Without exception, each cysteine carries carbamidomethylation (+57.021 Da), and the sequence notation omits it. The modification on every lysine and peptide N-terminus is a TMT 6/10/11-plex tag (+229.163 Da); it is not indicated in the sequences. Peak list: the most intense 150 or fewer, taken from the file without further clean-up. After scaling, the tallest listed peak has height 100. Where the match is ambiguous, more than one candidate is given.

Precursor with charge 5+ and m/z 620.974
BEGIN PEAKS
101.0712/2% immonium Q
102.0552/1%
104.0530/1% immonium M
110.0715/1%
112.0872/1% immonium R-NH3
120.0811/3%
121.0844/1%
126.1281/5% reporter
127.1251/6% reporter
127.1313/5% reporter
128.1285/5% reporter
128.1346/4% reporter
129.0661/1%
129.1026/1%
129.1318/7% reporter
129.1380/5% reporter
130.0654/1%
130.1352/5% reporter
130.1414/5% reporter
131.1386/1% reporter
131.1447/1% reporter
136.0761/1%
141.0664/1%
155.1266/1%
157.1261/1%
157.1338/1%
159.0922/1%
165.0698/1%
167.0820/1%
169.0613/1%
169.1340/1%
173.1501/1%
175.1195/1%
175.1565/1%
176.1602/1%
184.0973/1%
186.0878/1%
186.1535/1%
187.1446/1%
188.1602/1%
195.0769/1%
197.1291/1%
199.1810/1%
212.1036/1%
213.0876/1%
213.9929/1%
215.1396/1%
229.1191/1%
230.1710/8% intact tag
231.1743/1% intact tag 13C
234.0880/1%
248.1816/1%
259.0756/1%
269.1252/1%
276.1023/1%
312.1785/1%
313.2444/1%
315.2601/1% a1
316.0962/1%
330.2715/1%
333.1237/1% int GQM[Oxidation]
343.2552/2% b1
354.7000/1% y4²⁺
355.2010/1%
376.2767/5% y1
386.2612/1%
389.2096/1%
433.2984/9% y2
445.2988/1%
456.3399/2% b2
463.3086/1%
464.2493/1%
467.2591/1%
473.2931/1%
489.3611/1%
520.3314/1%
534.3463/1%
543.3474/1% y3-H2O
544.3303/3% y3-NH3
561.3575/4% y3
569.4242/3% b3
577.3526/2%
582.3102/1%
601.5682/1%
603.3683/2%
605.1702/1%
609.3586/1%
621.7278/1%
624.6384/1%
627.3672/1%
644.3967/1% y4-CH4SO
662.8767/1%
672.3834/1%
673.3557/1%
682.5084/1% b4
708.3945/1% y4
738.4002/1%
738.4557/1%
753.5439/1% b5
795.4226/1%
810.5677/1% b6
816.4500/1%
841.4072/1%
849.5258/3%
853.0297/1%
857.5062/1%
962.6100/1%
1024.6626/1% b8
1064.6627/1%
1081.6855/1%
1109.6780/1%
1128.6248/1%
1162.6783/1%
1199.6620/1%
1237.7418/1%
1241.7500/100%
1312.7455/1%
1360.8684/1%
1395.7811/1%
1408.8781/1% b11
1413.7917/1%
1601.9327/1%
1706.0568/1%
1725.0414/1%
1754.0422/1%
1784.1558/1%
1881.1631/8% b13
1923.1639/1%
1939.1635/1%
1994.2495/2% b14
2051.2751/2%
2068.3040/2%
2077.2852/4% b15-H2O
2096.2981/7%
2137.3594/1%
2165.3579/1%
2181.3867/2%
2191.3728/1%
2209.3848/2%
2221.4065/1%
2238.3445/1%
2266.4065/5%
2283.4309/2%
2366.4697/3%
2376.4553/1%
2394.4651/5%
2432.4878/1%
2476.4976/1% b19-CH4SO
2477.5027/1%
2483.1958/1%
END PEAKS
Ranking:
1. LLLLAGVDRLDKDLTIGQM[Oxidation]QGK [90%]
PTMs: oxidation on M19 | Elemental formula: C129[13C]12H245N32[15N]3O39S | Theoretical neutral mass: 3099.8298 Da | Bonds covered: 14 of 21 | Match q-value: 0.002 | Protein match: Protein phosphatase methylesterase 1 (PPME1, Q9Y570) | Protein positions: 317-338 | Precursor neutral mass: 3099.834 Da | Order not shown by the fragments: V7-D8, R9-D11, K12-D13, T15-Q18

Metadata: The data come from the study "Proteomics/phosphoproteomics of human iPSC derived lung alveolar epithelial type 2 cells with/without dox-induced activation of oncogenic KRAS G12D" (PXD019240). The sample material stems from Homo sapiens. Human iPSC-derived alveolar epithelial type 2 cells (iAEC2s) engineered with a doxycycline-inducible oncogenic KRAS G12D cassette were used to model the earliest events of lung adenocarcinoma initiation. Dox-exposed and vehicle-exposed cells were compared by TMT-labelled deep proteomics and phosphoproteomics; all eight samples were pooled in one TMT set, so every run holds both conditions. Sample conditions: strain: iPSC line with NKX2-1 GFP and SFTPC tdTomato reporters; material: iPSC-derived alveolar epithelial type 2 cells; genotype: doxycycline-inducible KRAS G12D in AAVS1; extract: whole proteome; tmt mix: doxycycline vs vehicle. enzyme=trypsin. The mass spectrometer was Q Exactive HF-X. The peak lists were processed by MaxQuant, which moves fragments of known charge to their 1+ m/z.